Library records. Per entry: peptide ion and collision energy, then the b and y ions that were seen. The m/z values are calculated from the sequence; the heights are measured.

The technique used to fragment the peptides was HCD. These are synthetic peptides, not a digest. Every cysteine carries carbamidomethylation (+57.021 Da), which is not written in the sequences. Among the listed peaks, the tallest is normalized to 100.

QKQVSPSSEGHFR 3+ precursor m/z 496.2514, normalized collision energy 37
	175.12 27% y1
	230.13 13% y3²⁺
	257.16 5% b2
	258.64 15% y4²⁺
	322.19 34% y2
	366.67 11% y6²⁺
	385.22 9% b3
	410.19 12% y7²⁺
	458.72 64% y8²⁺
	459.25 23% y3
	502.23 20% y9²⁺
	516.27 100% y4
	571.32 4% b5
	645.31 42% y5
	732.34 84% y6
	819.37 92% y7
	916.43 63% y8
	1003.46 33% y9
	1102.53 4% y10

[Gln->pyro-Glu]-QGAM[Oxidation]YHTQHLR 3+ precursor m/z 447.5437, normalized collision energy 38
	169.06 30% b2
	175.12 100% y1
	213.13 29% y3²⁺
	240.10 6% b3
	277.16 2% y4²⁺
	288.20 78% y2
	327.69 11% y5²⁺
	387.13 17% b4
	396.22 74% y6²⁺
	425.26 87% y3
	477.75 17% y7²⁺
	551.27 4% y8²⁺
	553.32 44% y4
	654.37 96% y5
	687.26 1% b6
	791.43 23% y6
	954.49 5% y7

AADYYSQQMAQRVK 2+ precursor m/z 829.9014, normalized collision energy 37
	143.08 20% b2
	147.11 7% y1
	258.11 86% b3
	402.28 20% y3
	421.17 20% b4
	530.34 10% y4
	601.38 36% y5
	701.35 8% y11²⁺
	732.42 41% y6
	860.48 47% y7
	988.54 37% y8
	1075.57 100% y9
	1238.63 45% y10

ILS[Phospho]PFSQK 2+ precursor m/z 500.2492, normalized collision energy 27
	147.11 15% y1
	227.18 57% b2
	275.17 4% y2
	303.67 12% y5²⁺
	362.20 22% y3
	394.17 30% b3
	443.71 20% y7²⁺
	509.27 19% y4
	606.32 100% y5
	638.29 1% b5
	773.32 95% y6
	886.41 41% y7